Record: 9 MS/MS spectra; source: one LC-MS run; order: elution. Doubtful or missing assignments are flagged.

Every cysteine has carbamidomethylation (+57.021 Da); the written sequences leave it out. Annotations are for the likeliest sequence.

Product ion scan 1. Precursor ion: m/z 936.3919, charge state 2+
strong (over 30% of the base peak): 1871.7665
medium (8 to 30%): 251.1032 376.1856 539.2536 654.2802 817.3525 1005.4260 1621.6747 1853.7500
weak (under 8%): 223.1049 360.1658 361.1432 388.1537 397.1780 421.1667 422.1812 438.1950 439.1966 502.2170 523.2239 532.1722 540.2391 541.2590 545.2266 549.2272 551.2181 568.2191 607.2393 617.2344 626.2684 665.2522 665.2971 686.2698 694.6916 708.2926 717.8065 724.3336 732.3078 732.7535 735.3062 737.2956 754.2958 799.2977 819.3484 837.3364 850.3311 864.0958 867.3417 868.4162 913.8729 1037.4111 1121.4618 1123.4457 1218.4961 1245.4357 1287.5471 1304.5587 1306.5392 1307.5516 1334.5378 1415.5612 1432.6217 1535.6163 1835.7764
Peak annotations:
* 1871.7665 = prec+
* 1005.4260 = y8+
* 654.2802 = y5+
* 539.2536 = y4+
* 1621.6747 = y14+
* 817.3525 = y6+
* 251.1032 = b2+
* 867.3417 = b8+
* 568.2191 = b5+
* 1218.4961 = b11+
* 223.1049 = a2+
* 1037.4111 = b10-H2O+
* 1304.5587 = y11+
* 708.2926 = y12-H2O++
* 421.1667 = b4-H2O+
* 850.3311 = b8-NH3+
* 1415.5612 = y12-H2O+
* 735.3062 = b7-H2O+
* 1287.5471 = y11-NH3+
* 607.2393 = b6-H2O+
Best candidate: SYSTQ(deam)GQNSTYDYSNR, more likely than not, 70%; something else, less likely, 30%
Measured neutral mass: 1870.769 Da

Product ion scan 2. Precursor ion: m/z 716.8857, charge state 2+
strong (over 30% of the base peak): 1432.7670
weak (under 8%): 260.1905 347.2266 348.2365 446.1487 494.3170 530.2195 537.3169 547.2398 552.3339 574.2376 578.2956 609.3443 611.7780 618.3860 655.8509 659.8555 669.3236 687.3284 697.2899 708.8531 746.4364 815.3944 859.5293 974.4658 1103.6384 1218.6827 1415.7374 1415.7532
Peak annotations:
* 1432.7670 = prec+
* 687.3284 = b6+
* 746.4364 = y7+
* 618.3860 = y6+
* 859.5293 = y8+
* 669.3236 = b6-H2O+
* 494.3170 = y9++
* 815.3944 = b7+
* 446.1487 = b4+
* 659.8555 = y12++
* 574.2376 = b5+
* 578.2956 = b11-H2O++
* 609.3443 = y11++
* 347.2266 = y3+
Best candidate: NTDDKIQGTLSLK, almost certain, 99%
Measured neutral mass: 1431.757 Da | Specificity: one end was not made by the enzyme

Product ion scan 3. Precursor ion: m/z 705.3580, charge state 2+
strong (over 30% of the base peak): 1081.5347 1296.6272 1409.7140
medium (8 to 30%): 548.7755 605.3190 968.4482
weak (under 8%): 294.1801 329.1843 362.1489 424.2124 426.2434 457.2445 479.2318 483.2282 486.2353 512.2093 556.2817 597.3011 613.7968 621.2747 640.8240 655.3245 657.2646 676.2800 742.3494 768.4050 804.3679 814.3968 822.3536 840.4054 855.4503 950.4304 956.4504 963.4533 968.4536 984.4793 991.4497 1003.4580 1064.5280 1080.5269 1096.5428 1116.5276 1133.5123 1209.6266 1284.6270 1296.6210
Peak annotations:
* 1409.7140 = prec+
* 968.4482 = y8+
* 548.7755 = y9++
* 294.1801 = y2+
* 1096.5428 = y9+
* 950.4304 = y8-H2O+
Best candidate: NAKKLMDDAQ(deam)FK, less likely, 30%; something else, more likely than not, 70%
Measured neutral mass: 1408.701 Da

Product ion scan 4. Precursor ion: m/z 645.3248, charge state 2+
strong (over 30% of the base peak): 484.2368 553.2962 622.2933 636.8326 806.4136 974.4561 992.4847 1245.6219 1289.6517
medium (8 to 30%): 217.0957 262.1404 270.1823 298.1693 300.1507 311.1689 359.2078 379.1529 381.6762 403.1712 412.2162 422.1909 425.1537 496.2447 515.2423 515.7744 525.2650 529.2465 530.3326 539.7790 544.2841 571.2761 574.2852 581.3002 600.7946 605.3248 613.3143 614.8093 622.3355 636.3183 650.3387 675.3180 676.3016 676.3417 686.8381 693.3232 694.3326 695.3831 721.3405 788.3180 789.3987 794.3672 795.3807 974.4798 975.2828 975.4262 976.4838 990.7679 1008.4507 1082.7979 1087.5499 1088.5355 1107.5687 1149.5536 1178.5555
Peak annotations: none made
Best candidate: not identified
Measured neutral mass: 1288.635 Da

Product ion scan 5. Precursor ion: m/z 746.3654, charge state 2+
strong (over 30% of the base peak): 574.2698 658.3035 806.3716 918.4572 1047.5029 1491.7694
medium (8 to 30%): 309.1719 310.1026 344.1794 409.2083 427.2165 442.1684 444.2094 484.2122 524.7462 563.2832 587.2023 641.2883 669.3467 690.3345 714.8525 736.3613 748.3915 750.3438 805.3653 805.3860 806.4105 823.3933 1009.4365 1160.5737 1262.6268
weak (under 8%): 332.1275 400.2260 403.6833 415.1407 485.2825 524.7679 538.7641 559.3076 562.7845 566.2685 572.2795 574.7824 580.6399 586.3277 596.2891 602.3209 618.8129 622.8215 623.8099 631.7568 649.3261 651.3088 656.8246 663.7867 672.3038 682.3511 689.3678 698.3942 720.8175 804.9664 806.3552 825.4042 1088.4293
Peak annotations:
* 658.3035 = y6+
* 1047.5029 = y9+
* 918.4572 = y8+
* 574.2698 = b5+
* 344.1794 = int. TLE
* 805.3860 = y7+
* 641.2883 = y6-NH3+
* 1160.5737 = y10+
* 444.2094 = y4-NH3+
* 669.3467 = b6-H2O+
* 427.2165 = b4-H2O+
* 572.2795 = y10-NH3++
* 622.8215 = y11-NH3++
Best candidate: ETTLEIFNT(-h2o)QDAK, less likely, 30%; ETTLEIFNTQD(-h2o)AK, less likely, 5%; something else, more likely than not, 65%
The fragments leave the site open.
Measured neutral mass: 1490.716 Da

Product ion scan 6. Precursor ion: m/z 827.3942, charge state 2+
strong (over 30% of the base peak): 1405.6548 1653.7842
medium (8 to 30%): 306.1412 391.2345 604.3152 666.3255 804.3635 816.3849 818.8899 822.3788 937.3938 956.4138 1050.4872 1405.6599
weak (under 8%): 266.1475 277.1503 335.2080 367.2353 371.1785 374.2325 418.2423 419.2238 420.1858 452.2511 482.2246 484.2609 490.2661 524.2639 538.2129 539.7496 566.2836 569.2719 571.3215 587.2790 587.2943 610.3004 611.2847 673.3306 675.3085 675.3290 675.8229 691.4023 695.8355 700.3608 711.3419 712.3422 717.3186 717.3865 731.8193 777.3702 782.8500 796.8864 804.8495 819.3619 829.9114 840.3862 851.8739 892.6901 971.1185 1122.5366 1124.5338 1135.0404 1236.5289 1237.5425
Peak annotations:
* 1653.7842 = prec+
* 1405.6599 = y13+
* 937.3938 = y8+
* 818.8899 = prec-NH3++
* 306.1412 = b3+
* 822.3788 = y7+
* 804.3635 = y7-H2O+
* 391.2345 = a4+
* 604.3152 = b6+
* 666.3255 = y12-NH3++
* 1050.4872 = y9+
* 419.2238 = b4+
* 610.3004 = y5+
* 700.3608 = b7-NH3+
* 711.3419 = y6+
* 587.2790 = b6-NH3+
* 717.3865 = b7+
Best candidate: TFGINALDE(-h2o)TSGYQR, more likely than not, 65%; TFGINALD(-h2o)ETSGYQR, less likely, 20%; something else, less likely, 15%
The fragments leave the site open.
Measured neutral mass: 1652.774 Da

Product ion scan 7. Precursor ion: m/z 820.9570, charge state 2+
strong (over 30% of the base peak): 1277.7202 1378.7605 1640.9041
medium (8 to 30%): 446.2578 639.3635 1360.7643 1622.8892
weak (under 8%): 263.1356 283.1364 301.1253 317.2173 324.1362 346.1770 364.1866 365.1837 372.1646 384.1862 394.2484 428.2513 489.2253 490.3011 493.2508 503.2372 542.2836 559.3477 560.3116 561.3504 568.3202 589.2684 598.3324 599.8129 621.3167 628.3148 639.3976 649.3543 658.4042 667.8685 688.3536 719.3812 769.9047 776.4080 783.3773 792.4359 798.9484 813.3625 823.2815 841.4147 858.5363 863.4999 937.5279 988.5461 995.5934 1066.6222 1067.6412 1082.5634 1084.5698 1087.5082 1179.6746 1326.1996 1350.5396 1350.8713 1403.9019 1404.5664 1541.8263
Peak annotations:
* 1640.9041 = prec+
* 1277.7202 = y12+
* 1378.7605 = y13+
* 639.3635 = y12++
* 446.2578 = y4+
* 1360.7643 = y13-H2O+
* 1541.8263 = y14+
* 263.1356 = b2+
* 364.1866 = b3+
* 1082.5634 = b10+
* 995.5934 = y9+
* 598.3324 = b11++
* 428.2513 = y4-H2O+
* 559.3477 = y5+
* 858.5363 = y8+
* 317.2173 = y3+
* 719.3812 = b13++
* 346.1770 = b3-H2O+
* 384.1862 = int. TPNA
* 783.3773 = b7+
* 628.3148 = b6-H2O+
* 1066.6222 = y10+
* 658.4042 = y6+
Best candidate: VYTPNAHTVVIELGK, almost certain, 99%
Measured neutral mass: 1639.899 Da | Specificity: one end was not made by the enzyme

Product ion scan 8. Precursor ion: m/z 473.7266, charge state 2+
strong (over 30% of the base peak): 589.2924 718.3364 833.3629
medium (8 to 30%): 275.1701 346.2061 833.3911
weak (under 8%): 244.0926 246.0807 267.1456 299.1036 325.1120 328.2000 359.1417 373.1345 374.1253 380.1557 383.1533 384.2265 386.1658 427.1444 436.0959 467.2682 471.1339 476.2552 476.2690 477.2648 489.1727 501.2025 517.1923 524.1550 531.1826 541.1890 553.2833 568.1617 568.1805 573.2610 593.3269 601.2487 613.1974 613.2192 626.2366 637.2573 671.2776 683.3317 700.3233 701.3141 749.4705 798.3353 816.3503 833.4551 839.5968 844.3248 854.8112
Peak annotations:
* 833.3629 = y8+
* 718.3364 = y7+
* 589.2924 = y6+
* 346.2061 = y4+
* 275.1701 = y3+
* 373.1345 = int. ENE
* 701.3141 = y7-NH3+
* 601.2487 = b5+
* 700.3233 = y7-H2O+
* 386.1658 = int. NEAA
* 244.0926 = int. EN
* 328.2000 = y4-H2O+
Best candidate: IDENEAAGK, almost certain, 99%
Measured neutral mass: 945.439 Da | Specificity: one end was not made by the enzyme

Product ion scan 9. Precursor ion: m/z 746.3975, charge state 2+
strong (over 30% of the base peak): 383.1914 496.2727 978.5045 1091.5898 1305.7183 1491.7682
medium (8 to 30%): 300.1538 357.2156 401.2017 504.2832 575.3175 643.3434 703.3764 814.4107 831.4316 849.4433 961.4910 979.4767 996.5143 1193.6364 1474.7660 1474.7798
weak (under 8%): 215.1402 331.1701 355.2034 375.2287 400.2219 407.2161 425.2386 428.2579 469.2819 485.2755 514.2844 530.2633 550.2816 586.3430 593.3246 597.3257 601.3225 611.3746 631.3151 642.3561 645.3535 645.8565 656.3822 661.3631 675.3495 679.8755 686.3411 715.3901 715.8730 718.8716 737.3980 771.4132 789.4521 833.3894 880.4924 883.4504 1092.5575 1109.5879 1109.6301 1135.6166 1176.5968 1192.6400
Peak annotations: none made
Best candidate: unknown
Measured neutral mass: 1490.780 Da

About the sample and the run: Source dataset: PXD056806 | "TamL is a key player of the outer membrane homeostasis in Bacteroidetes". The biological material was derived from Flavobacterium johnsoniae. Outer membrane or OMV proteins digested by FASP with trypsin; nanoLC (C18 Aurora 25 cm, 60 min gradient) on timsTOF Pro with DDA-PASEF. Sample details: medium: CYE medium. Digestion protease: trypsin. These spectra were measured on timsTOF Pro.